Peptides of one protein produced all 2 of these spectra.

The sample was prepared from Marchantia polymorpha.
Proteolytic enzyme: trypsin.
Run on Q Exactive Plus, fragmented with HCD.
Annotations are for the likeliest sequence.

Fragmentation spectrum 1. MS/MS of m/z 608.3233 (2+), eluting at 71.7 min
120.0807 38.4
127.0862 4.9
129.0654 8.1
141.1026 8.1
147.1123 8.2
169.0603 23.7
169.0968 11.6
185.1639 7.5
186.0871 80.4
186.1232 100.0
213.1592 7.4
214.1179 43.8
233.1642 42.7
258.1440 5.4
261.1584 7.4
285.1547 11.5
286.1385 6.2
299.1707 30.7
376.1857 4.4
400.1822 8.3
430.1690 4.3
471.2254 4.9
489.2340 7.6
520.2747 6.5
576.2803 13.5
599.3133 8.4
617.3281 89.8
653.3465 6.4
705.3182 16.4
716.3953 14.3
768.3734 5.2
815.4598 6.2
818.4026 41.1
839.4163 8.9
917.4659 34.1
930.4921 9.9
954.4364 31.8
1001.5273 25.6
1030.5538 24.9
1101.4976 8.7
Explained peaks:
147.11  y1
576.28  y4
705.32  y5
818.40  y6
917.47  y7
1030.55  y8
186.09  b2
299.17  b3
258.14  y2-18
169.06  b2-17
599.31  precursor-18^2+
430.17  int ENW
Leading candidate: GQLVLENWEK
Posterior probability: 0.99

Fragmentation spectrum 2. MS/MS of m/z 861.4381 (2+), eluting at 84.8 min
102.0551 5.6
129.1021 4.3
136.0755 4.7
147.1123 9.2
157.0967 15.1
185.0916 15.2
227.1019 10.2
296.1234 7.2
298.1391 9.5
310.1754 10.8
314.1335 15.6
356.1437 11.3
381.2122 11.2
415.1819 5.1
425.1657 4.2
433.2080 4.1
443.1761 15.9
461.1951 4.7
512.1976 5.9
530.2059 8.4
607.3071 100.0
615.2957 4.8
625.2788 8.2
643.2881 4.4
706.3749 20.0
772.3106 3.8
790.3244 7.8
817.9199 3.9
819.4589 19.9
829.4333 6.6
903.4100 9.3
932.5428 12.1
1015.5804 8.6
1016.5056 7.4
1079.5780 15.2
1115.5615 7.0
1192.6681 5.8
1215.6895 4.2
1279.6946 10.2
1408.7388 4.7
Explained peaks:
147.11  y1
310.18  y2
381.21  y3
607.31  y5
706.37  y6
819.46  y7
932.54  y8
1079.58  y9
1192.67  y10
1279.69  y11
1408.74  y12
817.92  y14^2+
185.09  b2
314.13  b3
443.18  b4
530.21  b5
643.29  b6
790.32  b7
903.41  b8
1115.56  b10
129.10  y1-18
1015.58  y9-64
1215.69  y11-64
296.12  b3-18
425.17  b4-18
512.20  b5-18
625.28  b6-18
772.31  b7-18
157.10  a2
415.18  a4
615.30  a6
829.43  precursor-64^2+
227.10  int PE
298.14  int PEA
356.14  int PEE
102.06  imm. E
136.08  imm. Y
Leading candidate: SPEESLM(+15.99)ILVPEAYK
Posterior probability: 0.99

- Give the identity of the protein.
  glutamate synthase (ferredoxin) (AXG93_3217s1470, A0A176VWF3).